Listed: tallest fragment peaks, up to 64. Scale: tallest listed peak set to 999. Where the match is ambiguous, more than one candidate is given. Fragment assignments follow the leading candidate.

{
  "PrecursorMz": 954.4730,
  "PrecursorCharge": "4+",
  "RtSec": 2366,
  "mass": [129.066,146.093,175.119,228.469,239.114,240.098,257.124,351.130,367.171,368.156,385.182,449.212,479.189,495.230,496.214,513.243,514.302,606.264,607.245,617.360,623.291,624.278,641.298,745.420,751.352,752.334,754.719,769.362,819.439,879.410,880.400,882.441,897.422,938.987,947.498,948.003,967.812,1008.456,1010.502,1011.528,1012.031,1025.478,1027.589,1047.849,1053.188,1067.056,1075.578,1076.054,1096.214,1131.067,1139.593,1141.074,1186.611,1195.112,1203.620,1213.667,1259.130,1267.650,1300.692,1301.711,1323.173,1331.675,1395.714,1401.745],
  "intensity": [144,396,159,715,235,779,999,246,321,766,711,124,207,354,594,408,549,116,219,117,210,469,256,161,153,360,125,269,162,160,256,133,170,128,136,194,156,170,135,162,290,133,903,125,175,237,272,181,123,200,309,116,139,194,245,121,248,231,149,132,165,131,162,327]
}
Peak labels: 175.119 y1, 617.360 y5, 745.420 y6, 1027.589 y9, 514.302 y9(2+), 1213.667 y10, 1300.692 y11, 1401.745 y12, 819.439 y14(2+), 947.498 y16(2+), 1011.528 y17(2+), 1139.593 y19(2+), 1203.620 y20(2+), 1267.650 y21(2+), 1331.675 y22(2+), 1395.714 y23(2+), 257.124 b2, 385.182 b3, 513.243 b4, 641.298 b5, 769.362 b6, 897.422 b7, 1025.478 b8, 938.987 y16-NH3(2+), 1067.056 y18-NH3(2+), 1131.067 y19-NH3(2+), 1195.112 y20-NH3(2+), 1259.130 y21-NH3(2+), 1323.173 y22-NH3(2+), 239.114 b2-H2O, 240.098 b2-NH3, 367.171 b3-H2O, 368.156 b3-NH3, 495.230 b4-H2O, 496.214 b4-NH3, 623.291 b5-H2O, 624.278 b5-NH3, 751.352 b6-H2O, 752.334 b6-NH3, 879.410 b7-H2O, 880.400 b7-NH3, 1008.456 b8-NH3, 948.003 y16(2+) iso1, 1012.031 y17(2+) iso1
Likeliest peptide: QQQQQQQQQQQQQQQQQHVTSWPGKQVETLR
Estimated confidence: very strong
Other contenders: none
Modifications: none
Chemical formula: C158H252N56O55
Monoisotopic mass: 3813.8644 Da
Precursor error: -0.4 ppm
Cleavages seen: 21 of 30
Protein match: Vascular endothelial zinc finger 1 (VEZF1, Q14119)
Taxon: Homo sapiens
Neutral mass: 3813.863 Da
Order not shown by the fragments: H18-V19, P23-K25, V27-L30

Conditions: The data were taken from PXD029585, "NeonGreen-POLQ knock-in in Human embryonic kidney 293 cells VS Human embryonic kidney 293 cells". organism=Homo sapiens. Recorded for this sample: strain: HEK-293T; material: nuclear extract; extract: mNeonGreen-Trap immunoprecipitation. The proteins had been digested by trypsin. Instrument: Orbitrap Exploris 480; fragmentation: HCD.